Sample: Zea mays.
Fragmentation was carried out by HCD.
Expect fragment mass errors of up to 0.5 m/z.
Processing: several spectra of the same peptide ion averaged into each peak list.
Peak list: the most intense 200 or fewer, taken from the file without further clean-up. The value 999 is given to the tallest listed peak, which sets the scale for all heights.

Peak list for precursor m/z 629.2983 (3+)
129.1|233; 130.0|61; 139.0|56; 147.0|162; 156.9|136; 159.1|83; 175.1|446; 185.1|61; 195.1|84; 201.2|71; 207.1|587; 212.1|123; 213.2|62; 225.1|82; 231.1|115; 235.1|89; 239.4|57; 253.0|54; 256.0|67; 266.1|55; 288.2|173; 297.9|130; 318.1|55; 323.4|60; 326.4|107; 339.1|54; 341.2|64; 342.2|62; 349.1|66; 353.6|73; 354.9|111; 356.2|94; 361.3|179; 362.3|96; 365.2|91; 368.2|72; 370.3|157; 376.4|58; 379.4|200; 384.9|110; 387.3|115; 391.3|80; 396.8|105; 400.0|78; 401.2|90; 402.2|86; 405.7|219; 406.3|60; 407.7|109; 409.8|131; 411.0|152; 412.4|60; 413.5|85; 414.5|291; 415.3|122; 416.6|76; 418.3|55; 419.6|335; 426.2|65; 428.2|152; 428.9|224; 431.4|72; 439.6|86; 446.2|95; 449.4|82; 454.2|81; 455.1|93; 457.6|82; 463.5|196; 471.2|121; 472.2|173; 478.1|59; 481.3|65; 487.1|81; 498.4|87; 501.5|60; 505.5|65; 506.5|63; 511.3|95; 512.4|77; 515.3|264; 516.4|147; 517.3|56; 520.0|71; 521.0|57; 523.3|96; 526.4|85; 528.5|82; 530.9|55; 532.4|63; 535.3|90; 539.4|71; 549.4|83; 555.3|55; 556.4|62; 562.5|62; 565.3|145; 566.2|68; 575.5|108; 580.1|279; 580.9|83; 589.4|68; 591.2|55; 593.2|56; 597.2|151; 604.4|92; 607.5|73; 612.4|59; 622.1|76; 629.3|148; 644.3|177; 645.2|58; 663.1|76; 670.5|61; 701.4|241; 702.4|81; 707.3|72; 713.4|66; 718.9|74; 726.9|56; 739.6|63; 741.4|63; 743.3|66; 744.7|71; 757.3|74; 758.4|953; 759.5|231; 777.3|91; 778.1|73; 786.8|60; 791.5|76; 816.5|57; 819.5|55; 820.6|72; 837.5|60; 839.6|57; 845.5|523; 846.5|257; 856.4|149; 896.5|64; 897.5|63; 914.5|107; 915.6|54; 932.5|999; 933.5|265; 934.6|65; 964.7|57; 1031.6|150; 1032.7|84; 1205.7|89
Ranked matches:
1. SFT[Phospho]KHSSVSSGGENLIR (0.55)
2. S[Phospho]FTKHSSVSSGGENLIR (0.20)
3. SFTKHS[Phospho]SVSSGGENLIR (0.15)
Fragment annotation (top candidate): 175.1 is y1; 207.1 is a2; 235.1 is b2; 288.2 is y2; 318.1 is b3-H3PO4; 379.4 is b7-H3PO4++; 401.2 is y3; 428.2 is b7++; 428.9 is b8-H3PO4++; 446.2 is b4-H3PO4; 472.2 is b9-H3PO4++; 515.3 is y4; 593.2 is b11++; 644.3 is y5; 645.2 is y5 isotope; 701.4 is y6; 702.4 is y6 isotope; 743.3 is b14++; 757.3 is b7-H3PO4; 758.4 is y7; 759.5 is y7 isotope; 845.5 is y8; 846.5 is y8 isotope; 856.4 is b16++ or b8-H3PO4; 932.5 is y9; 933.5 is y9 isotope; 1031.6 is y10; 1032.7 is y10 isotope; 1205.7 is y12